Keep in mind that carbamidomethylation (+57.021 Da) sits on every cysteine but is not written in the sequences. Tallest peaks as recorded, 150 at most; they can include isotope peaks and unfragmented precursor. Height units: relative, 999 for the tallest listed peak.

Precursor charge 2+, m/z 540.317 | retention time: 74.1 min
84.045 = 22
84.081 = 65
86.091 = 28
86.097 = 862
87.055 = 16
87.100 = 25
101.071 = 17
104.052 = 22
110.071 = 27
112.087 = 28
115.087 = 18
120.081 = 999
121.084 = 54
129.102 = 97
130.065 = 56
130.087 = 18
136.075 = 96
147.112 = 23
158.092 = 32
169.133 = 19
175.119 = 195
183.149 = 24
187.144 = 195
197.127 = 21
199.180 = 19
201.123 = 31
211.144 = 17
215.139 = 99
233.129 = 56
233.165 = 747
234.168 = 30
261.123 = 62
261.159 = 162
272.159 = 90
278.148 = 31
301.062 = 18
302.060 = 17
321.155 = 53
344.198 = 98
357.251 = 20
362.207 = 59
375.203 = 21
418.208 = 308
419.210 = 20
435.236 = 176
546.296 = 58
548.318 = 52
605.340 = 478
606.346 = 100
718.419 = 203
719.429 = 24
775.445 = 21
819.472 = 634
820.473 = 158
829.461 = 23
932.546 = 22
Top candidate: FITLGLPYR, probability 99%
Mods: none | Theoretical neutral mass: 1078.6175 Da | Matched intensity: 90% | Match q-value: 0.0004
Explained peaks:
mz,ion
86.097,imm L/I
87.100,imm L/I M+1
112.087,imm R-NH3
120.081,imm F
121.084,imm F M+1
136.075,imm Y
158.092,y1-NH3
175.119,y1
183.149,internal LP-CO
187.144,internal IT-CO
197.127,internal IT-H2O
211.144,internal LP
215.139,internal IT
233.129,internal PY-CO
233.165,a2
234.168,a2 M+1
261.123,internal PY
261.159,b2
272.159,internal TLG
321.155,y2-NH3
344.198,b3-H2O
362.207,b3
418.208,y3-NH3
419.210,y3-NH3 M+1
435.236,y3
548.318,y4
605.340,y5
606.346,y5 M+1
718.419,y6
719.429,y6 M+1
819.472,y7
820.473,y7 M+1

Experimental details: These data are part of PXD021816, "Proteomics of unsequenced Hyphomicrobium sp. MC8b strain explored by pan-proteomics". The sample was taken from Hyphomicrobium sp. MC8b. Sample conditions: strain: MC8b; material: cells; medium: mineral minimal medium; time: exponential phase; genome: PRJEB40967. Enzyme used for proteolysis: trypsin. What were the spectra measured on? Q Exactive HF.